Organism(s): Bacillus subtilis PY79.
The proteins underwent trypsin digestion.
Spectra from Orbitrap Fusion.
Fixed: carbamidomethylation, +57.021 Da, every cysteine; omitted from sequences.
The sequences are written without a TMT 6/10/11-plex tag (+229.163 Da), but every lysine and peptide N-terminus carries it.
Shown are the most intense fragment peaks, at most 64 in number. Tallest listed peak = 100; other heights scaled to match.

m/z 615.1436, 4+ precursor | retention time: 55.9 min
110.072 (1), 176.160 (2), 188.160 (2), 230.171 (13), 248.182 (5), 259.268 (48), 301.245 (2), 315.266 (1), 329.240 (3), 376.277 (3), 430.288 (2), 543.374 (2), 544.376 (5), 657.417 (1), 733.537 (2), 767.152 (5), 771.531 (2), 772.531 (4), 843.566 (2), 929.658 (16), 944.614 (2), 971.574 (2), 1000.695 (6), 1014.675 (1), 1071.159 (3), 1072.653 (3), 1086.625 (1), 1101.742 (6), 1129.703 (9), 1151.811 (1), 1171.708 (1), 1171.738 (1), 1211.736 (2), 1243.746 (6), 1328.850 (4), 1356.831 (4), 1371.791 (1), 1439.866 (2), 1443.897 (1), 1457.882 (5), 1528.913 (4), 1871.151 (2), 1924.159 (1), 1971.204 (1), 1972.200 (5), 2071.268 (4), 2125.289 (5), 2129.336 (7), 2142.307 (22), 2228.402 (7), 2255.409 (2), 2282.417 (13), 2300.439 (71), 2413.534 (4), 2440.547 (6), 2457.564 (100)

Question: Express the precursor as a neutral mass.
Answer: 2456.545 Da, from (m/z − 1.00728) × 4.

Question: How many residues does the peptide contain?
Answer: Number of residues: 14.

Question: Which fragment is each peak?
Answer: y1 = 376.277 | y2 = 733.537 | y4 = 929.658 | y5 = 1000.695 | y6 = 1101.742 | y9 = 1443.897 | y13 = 2129.336 | b1 = 329.240 | b2 = 430.288 | b3 = 543.374 | b4 = 657.417 | b5 = 1014.675 | b6 = 1129.703 | b7 = 1243.746 | b8 = 1356.831 | b9 = 1457.882 | b10 = 1528.913 | b9-H2O = 1439.866 | a1 = 301.245 | precursor = 2457.564 | cleaved tag = 230.171

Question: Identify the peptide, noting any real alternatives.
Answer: VTLNKDNLTAPVKK
ID confidence: 99%
Lower-ranked matches: none

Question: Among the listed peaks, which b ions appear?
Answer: b1, b2, b3, b4, b5, b6, b7, b8, b9 and b10.

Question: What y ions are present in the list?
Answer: y1, y2, y4, y5, y6, y9 and y13.